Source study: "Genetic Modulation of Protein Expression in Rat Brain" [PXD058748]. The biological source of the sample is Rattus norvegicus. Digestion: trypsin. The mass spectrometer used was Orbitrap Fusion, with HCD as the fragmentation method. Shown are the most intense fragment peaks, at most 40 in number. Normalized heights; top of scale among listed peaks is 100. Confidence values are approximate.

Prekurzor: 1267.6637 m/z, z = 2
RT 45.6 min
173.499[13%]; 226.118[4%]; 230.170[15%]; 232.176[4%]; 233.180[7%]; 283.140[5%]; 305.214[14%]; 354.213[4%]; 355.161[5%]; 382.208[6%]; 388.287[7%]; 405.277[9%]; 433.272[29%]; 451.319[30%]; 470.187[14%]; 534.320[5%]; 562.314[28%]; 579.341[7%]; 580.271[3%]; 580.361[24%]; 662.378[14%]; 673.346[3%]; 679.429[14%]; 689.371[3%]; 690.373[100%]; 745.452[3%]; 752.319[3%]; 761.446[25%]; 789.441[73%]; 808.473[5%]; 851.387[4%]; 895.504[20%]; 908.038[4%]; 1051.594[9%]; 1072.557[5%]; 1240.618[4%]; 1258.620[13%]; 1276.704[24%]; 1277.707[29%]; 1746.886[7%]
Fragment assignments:
mz,ion
690.37,b3
789.44,b4
451.32,y1
433.27,b1
1277.71,y9 isotope
562.31,b2
761.45,a4
580.36,y2
1276.70,y9
895.50,y5
305.21,cleaved tag
662.38,a3
470.19,internal-PGEAD
679.43,y3
1258.62,b9
1051.59,y7
405.28,a1
382.21,internal-QVPG
1072.56,b7
283.14,internal-PQG
534.32,a2
355.16,internal-PGEA
808.47,y4
226.12,internal-PQ
1240.62,b9-H2O
673.35,b3-NH3
Assignment: (tmtpro)-QEQVPGEADPQGVSEVEK(tmtpro), 99%
Calculated monoisotopic mass: 2533.3157 Da | Bond coverage: 12 of 17 | Species: Rattus norvegicus | Measured neutral mass: 2533.313 Da